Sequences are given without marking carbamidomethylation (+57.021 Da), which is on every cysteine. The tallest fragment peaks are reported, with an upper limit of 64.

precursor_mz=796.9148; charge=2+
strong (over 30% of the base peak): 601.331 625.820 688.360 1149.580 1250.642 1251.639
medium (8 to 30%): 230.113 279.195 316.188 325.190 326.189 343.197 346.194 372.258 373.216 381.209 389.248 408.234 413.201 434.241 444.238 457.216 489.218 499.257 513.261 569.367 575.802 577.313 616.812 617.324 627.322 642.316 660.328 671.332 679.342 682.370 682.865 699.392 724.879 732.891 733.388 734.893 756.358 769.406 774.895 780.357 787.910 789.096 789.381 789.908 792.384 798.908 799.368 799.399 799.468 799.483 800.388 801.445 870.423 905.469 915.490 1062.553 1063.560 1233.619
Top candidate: GATITSFNISPDNKK - 99%
PTMs: none
Chemical formula: C69H113N19O24
Theoretical neutral mass: 1591.8206 Da
Precursor error: -3.5 ppm
Share of listed intensity explained: 60%
Bonds covered: 10 of 14
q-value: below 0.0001
Precursor neutral mass: 1591.815 Da
Stretches of unproven order: G1-A2, P11-D12, N13-K15
Ion assignments: [(230.11, "b3"), (316.19, "internal TIT"), (325.19, "b4-H2O"), (343.20, "b4"), (389.25, "y3"), (413.20, "internal ISPD"), (444.24, "b5"), (513.26, "b6-H2O"), (601.33, "y5"), (616.81, "y11-H2O++"), (625.82, "y11++"), (660.33, "b7-H2O"), (671.33, "y6-NH3"), (682.37, "y12++"), (688.36, "y6"), (732.89, "y13++"), (733.39, "y13++ isotope"), (787.91, "precursor-H2O++"), (792.38, "b8"), (801.45, "y7"), (905.47, "b9"), (915.49, "y8"), (1062.55, "y9"), (1063.56, "y9 isotope"), (1149.58, "y10"), (1233.62, "y11-NH3"), (1250.64, "y11"), (1251.64, "y11 isotope")]

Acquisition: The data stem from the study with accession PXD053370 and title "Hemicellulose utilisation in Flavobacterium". The sample was obtained from Flavobacterium sp. F52. Conditions of this sample: strain: DSM2064 (UW101); material: whole cells; medium: minimal A medium with xyloglucan. Proteolysis was carried out with trypsin. Note that the instrument was Orbitrap Fusion.